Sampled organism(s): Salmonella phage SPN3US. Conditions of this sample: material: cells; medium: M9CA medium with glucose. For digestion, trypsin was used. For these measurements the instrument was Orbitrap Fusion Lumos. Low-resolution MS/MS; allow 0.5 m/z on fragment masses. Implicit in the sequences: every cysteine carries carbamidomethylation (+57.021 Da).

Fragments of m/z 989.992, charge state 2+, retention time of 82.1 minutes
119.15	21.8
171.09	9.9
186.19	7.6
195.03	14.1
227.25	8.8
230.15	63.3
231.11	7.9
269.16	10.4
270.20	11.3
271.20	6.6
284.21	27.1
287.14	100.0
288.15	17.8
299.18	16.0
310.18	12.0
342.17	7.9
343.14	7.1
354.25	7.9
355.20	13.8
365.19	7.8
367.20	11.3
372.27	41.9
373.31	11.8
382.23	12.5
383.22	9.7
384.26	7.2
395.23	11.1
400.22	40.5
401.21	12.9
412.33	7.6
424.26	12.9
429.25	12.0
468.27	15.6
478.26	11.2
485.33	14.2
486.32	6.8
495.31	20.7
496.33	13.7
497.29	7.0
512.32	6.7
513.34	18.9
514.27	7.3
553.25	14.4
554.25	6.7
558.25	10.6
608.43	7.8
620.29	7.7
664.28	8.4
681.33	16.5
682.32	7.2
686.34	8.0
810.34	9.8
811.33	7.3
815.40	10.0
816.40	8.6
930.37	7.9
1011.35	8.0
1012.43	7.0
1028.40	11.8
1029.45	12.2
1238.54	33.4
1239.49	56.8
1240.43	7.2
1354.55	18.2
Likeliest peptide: TQGLLLDPIW[Dioxidation]EQENYK
Posterior probability: 90%
Next best: -
Mods: dioxidation on W10
Theoretical neutral mass: 1977.9684 Da
Source protein: Putative major capsid protein (SPN3US_0075, G5DEG8)
Position in protein: 448-463
Protein's organism: Salmonella phage
Precursor neutral mass: 1977.969 Da
Marked peaks:
310.18  y2
424.26  y3
553.25  y4
681.33  y5
810.34  y6
1028.40  y7
1238.54  y9
230.15  b2
287.14  b3
400.22  b4
513.34  b5
664.28  y5-17
1011.35  y7-17
930.37  y15-18^2+
269.16  b3-18
270.20  b3-17
382.23  b4-18
495.31  b5-18
608.43  b6-18
372.27  a4
485.33  a5
401.21  b4 iso1
514.27  b5 iso1
554.25  y4 iso1
682.32  y5 iso1